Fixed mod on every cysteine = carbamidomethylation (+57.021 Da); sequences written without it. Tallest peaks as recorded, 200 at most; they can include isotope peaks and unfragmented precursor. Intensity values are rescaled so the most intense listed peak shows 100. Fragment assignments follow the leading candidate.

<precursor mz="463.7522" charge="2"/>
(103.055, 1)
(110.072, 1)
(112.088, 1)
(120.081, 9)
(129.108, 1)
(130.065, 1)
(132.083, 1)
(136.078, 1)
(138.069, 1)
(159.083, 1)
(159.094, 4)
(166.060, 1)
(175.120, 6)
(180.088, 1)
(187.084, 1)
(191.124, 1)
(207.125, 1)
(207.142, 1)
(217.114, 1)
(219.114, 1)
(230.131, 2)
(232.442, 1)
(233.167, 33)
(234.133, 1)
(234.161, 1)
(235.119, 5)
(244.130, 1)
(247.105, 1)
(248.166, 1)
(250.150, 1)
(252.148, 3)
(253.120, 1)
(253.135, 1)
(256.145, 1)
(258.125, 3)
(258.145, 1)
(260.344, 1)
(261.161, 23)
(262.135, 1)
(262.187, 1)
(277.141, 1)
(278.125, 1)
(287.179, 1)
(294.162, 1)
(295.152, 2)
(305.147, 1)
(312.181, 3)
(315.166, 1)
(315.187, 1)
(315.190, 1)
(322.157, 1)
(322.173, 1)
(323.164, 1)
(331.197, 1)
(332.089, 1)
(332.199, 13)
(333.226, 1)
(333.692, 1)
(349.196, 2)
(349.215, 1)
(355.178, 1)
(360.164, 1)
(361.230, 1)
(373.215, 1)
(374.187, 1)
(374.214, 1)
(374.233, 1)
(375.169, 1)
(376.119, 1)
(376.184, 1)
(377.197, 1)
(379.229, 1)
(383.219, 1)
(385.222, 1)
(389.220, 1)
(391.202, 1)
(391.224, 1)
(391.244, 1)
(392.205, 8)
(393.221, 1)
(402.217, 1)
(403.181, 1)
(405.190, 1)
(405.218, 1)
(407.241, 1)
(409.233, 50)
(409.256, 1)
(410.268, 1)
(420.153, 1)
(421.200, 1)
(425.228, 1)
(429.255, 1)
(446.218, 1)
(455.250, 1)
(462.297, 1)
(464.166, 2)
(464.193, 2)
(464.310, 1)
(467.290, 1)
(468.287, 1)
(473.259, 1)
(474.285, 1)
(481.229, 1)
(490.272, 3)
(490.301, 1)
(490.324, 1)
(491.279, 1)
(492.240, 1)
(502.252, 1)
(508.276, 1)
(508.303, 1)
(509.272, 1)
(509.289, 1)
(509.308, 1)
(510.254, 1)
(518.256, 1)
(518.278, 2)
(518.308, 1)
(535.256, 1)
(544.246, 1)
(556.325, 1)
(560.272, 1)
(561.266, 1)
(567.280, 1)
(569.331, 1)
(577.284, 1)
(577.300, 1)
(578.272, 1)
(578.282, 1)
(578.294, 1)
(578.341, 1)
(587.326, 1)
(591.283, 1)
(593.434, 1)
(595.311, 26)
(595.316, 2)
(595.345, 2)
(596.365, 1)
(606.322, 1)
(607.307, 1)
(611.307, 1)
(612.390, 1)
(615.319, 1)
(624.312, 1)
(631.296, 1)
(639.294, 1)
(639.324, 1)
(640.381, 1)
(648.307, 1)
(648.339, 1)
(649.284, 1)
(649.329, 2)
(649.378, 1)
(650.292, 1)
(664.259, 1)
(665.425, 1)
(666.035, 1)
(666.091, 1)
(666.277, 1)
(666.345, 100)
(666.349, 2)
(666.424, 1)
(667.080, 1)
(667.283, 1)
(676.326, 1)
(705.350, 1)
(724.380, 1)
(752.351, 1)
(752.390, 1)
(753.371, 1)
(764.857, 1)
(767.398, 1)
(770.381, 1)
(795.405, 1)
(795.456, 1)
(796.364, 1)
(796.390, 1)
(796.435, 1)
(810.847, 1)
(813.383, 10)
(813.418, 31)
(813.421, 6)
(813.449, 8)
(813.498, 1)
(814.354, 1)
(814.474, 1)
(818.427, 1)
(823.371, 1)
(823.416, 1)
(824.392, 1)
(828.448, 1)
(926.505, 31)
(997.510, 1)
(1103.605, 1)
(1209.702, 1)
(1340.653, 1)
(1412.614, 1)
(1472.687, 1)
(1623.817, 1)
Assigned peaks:
y1+ +R: 175.12
y2+ +H: 312.18
y3+ +P: 409.23
y4+ +W: 595.31
y5+ +A: 666.35
y6+ +F: 813.42
b2+ +IF: 261.16
b3+ +A: 332.20
b4+ +W: 518.28
b6+ +PH: 752.39
y2-NH3+: 295.15
y3-H2O+: 391.22
y3-NH3+: 392.21
y4-H2O+: 577.30
y4-NH3+: 578.28
y5-NH3+: 649.33
y6-NH3+: 796.39
a2+: 233.17
p+: 926.51
internal PH-CO: 207.13
internal FA: 219.11
internal AW-CO: 230.13
internal PH: 235.12
internal AW: 258.13
internal AWP: 355.18
internal WPH: 421.20
internal AWPH: 492.24
imm H: 110.07
imm R-NH3: 112.09
imm F: 120.08
imm W: 159.09
First choice: IFAWPHR
Reliability: confident
Mods: none
Calculated monoisotopic mass: 925.4923 Da
Error: -2.6 ppm
Intensity explained: 57%
Bond coverage: 6 of 6
Measured neutral mass: 925.490 Da
Residues whose order the peaks leave open: none

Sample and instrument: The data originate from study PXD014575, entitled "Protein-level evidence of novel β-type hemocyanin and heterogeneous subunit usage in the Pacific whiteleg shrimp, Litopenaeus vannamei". Taxon: Penaeus vannamei. Sample details: material: hemolymph. Protease: trypsin. Instrument used: TripleTOF 5600.